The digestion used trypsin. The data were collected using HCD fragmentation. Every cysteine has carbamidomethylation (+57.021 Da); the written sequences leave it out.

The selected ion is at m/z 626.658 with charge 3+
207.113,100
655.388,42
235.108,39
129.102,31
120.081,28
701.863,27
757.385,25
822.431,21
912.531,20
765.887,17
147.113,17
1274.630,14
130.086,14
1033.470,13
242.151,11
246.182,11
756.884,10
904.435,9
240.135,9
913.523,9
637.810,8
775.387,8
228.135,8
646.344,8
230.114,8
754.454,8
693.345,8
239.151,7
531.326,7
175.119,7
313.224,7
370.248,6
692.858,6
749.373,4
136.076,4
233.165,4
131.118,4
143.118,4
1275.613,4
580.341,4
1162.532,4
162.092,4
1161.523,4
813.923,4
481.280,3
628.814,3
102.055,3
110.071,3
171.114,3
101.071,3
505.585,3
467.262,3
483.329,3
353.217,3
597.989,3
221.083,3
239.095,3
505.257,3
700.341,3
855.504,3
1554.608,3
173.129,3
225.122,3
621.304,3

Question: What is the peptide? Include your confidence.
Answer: SFIQKLQEEEDREVK [0.99]

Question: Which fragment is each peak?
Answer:
immonium Q: 101.071
immonium E: 102.055
immonium F: 120.081
y1-H2O: 129.102
y1-NH3: 130.086
y1: 147.113
a2: 207.113
b2: 235.108
IQ internal: 242.151
y2: 246.182
IQKL internal: 483.329
y4: 531.326
y10-H2O++: 628.814
y10++: 637.810
y5: 646.344
y11-H2O++: 692.858
y11-NH3++: 693.345
y11++: 701.863
y12-H2O++: 756.884
y6-H2O: 757.385
y12++: 765.887
y6: 775.387
y13-NH3++: 813.923
y13++: 822.431
y7: 904.435
y8: 1033.470
y9: 1161.523
y9 isotope: 1162.532
y10: 1274.630

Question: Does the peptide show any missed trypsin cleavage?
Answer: The peptide has 2, after K5 and R12.

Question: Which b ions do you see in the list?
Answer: b2.

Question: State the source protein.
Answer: Ras association domain-containing protein 2 (RASSF2, P50749), residues 285 to 299.